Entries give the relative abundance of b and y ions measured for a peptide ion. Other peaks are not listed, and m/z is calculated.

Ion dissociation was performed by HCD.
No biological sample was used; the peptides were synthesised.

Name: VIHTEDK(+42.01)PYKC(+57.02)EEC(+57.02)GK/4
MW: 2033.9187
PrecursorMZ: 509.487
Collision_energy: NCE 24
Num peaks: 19
350.219 20 b3
364.165 20 y3
390.835 170 y9³⁺
433.224 110 b7²⁺
447.537 20 y10³⁺
455.691 20 y7²⁺
493.208 10 y4
537.223 70 y8²⁺
580.309 20 b5
585.750 999 y9²⁺
608.263 50 y14³⁺
645.957 80 y15³⁺
670.802 10 y10²⁺
695.336 40 b6
728.316 10 y11²⁺
782.281 30 y6
843.361 10 y13²⁺
865.441 60 b7
910.376 20 y7

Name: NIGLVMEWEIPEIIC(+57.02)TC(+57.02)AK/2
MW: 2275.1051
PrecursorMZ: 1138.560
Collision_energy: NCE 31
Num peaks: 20
228.134 330 b2
285.156 420 b3
378.181 60 y3
398.240 330 b4
479.228 90 y4
497.308 150 b5
628.349 50 b6
639.259 280 y5
752.343 180 y6
757.391 80 b7
865.427 80 y7
943.471 40 b8
994.470 30 y8
1072.513 90 b9
1091.522 999 y9
1185.597 40 b10
1204.606 260 y10
1333.649 150 y11
1519.728 110 y12
1648.771 50 y13

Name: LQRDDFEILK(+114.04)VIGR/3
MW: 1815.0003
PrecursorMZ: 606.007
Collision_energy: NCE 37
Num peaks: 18
175.119 120 y1
232.140 200 y2
242.150 30 b2
343.719 50 y5²⁺
345.224 280 y3
400.261 50 y6²⁺
444.293 619 y4
452.712 60 b7²⁺
513.278 50 b4
628.305 280 b5
686.431 619 y5
775.373 190 b6
799.515 470 y6
851.965 40 y13²⁺
904.416 999 b7
912.599 140 y7
1017.500 260 b8
1130.584 130 b9

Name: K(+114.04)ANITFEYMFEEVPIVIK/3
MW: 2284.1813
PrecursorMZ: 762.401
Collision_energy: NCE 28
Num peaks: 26
147.113 150 y1
260.197 150 y2
285.205 50 y5²⁺
314.182 50 b2
359.265 130 y3
428.225 40 b3
459.738 110 b7²⁺
537.316 90 y9²⁺
541.269 190 b8²⁺
569.402 819 y5
606.790 80 b9²⁺
642.357 200 b5
668.471 370 y6
680.324 40 b10²⁺
744.845 30 b11²⁺
789.425 200 b6
797.513 689 y7
809.366 40 b12²⁺
918.468 689 b7
926.556 859 y8
1073.624 999 y9
1081.531 699 b8
1204.665 220 y10
1212.572 509 b9
1359.640 80 b10
1367.728 70 y11

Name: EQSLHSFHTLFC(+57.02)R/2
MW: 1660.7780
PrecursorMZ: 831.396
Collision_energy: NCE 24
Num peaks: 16
175.119 230 y1
345.140 160 b3
482.218 140 y3
595.283 410 b5
602.788 609 y9²⁺
659.330 210 y10²⁺
682.315 190 b6
696.350 330 y5
702.846 639 y11²⁺
766.875 410 y12²⁺
833.409 519 y6
966.443 240 b8
980.477 450 y7
1067.509 999 y8
1180.575 140 b10
1204.568 839 y9

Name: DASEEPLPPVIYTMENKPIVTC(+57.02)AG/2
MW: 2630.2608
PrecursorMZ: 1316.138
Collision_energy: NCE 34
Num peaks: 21
187.071 110 b2
274.103 120 b3
307.107 150 y3
403.146 170 b4
408.155 150 y4
507.223 50 y5
532.189 350 b5
629.241 250 b6
717.360 240 y7
742.325 320 b7
839.378 30 b8
845.455 110 y8
945.479 999 y17²⁺
959.498 70 y9
1035.499 40 b10
1050.547 20 y19²⁺
1088.541 50 y10
1148.583 40 b11
1219.581 40 y11
1320.629 60 y12
1483.692 60 y13

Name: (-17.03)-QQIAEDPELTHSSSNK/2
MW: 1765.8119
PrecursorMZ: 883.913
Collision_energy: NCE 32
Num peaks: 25
147.113 40 y1
240.098 380 b2
261.156 50 y2
348.188 50 y3
353.182 999 b3
424.219 360 b4
435.220 90 y4
437.225 10 y8²⁺
501.746 10 y9²⁺
522.252 200 y5
550.273 300 y10²⁺
553.262 40 b5
607.786 50 y11²⁺
659.311 230 y6
668.289 30 b6
672.307 20 y12²⁺
707.826 50 y13²⁺
760.358 200 y7
764.368 10 y14²⁺
873.442 110 y8
1002.485 50 y9
1099.538 559 y10
1214.565 160 y11
1343.607 90 y12
1414.645 60 y13

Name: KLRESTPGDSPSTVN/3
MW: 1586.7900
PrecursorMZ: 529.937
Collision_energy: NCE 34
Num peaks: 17
133.061 666 y1
232.129 64 y2
358.208 32 b6²⁺
406.735 32 b7²⁺
492.759 290 b9²⁺
517.262 11 y5
536.275 999 b10²⁺
584.801 269 b11²⁺
628.318 408 b12²⁺
678.841 483 b13²⁺
715.410 193 b6
728.376 97 b14²⁺
730.355 43 y14²⁺
812.462 21 b7
869.484 32 b8
984.511 215 b9
1071.543 215 b10

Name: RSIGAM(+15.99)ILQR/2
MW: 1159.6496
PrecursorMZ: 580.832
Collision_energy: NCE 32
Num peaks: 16
175.119 999 y1
244.140 50 b2
303.178 70 y2
316.663 150 b6²⁺
357.224 40 b3
373.205 40 b7²⁺
416.262 80 y3
485.283 140 b5
529.346 120 y4
632.318 280 b6
745.403 340 b7
804.440 120 y7
858.487 210 b8
917.524 70 y8
986.545 180 b9
1004.556 220 y9

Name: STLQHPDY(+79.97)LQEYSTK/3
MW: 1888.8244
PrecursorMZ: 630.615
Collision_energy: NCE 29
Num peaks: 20
147.113 170 y1
189.087 609 b2
248.160 200 y2
335.193 470 y3
498.256 390 y4
511.703 80 b8²⁺
567.289 90 b5
627.298 529 y5
662.279 549 y10²⁺
730.808 849 y11²⁺
755.357 440 y6
778.327 140 b12²⁺
851.380 999 y13²⁺
868.441 80 y7
901.904 110 y14²⁺
1022.398 300 b8
1111.471 90 y8
1135.482 110 b9
1226.498 60 y9
1323.550 579 y10

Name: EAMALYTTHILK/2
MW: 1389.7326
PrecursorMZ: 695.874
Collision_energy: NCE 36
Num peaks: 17
147.113 150 y1
201.087 999 b2
260.197 120 y2
332.127 430 b3
373.281 110 y3
403.165 130 b4
438.253 20 y7²⁺
510.340 240 y4
516.249 30 b5
530.313 20 y9²⁺
611.388 160 y5
712.435 350 y6
875.499 579 y7
988.583 310 y8
1018.466 10 b9
1059.620 230 y9
1190.660 60 y10

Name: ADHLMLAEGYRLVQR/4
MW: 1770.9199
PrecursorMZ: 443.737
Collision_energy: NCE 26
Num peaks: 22
175.119 40 y1
284.631 20 b5²⁺
303.178 70 y2
324.130 60 b3
336.219 10 y5²⁺
341.173 20 b6²⁺
364.537 20 y9³⁺
402.246 20 y3
417.751 40 y6²⁺
437.214 180 b4
446.262 699 y7²⁺
510.783 999 y8²⁺
515.330 20 y4
529.293 20 y13³⁺
546.301 999 y9²⁺
567.635 30 y14³⁺
568.255 330 b5
602.844 220 y10²⁺
668.364 10 y11²⁺
681.339 180 b6
724.906 20 y12²⁺
752.376 60 b7

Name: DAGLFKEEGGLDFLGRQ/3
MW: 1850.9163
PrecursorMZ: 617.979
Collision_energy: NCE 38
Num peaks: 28
147.076 130 y1
187.071 390 b2
237.145 20 y4²⁺
244.093 539 b3
303.178 60 y2
310.679 30 y5²⁺
357.177 180 b4
360.199 999 y3
473.283 819 y4
504.245 60 b5
620.352 709 y5
632.340 10 b6
674.846 90 y12²⁺
735.378 689 y6
748.381 50 y13²⁺
761.383 150 b7
833.433 40 y15²⁺
848.462 50 y7
890.425 60 b8
905.484 50 y8
947.447 10 b9
962.505 140 y9
1004.468 90 b10
1091.548 120 y10
1117.552 20 b11
1220.591 140 y11
1232.579 70 b12
1348.686 10 y12

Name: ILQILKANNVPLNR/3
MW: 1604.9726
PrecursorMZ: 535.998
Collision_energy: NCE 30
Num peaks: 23
175.119 40 y1
227.175 190 b2
250.153 110 y4²⁺
289.162 20 y2
355.234 160 b3
402.246 40 y3
468.318 40 b4
499.299 999 y4
504.814 30 b9²⁺
513.296 150 y9²⁺
569.838 170 y10²⁺
581.402 10 b5
598.367 50 y5
626.380 190 y11²⁺
690.410 360 y12²⁺
712.410 40 y6
746.952 110 y13²⁺
826.453 70 y7
894.577 20 b8
897.490 130 y8
1008.620 70 b9
1025.585 60 y9
1138.669 40 y10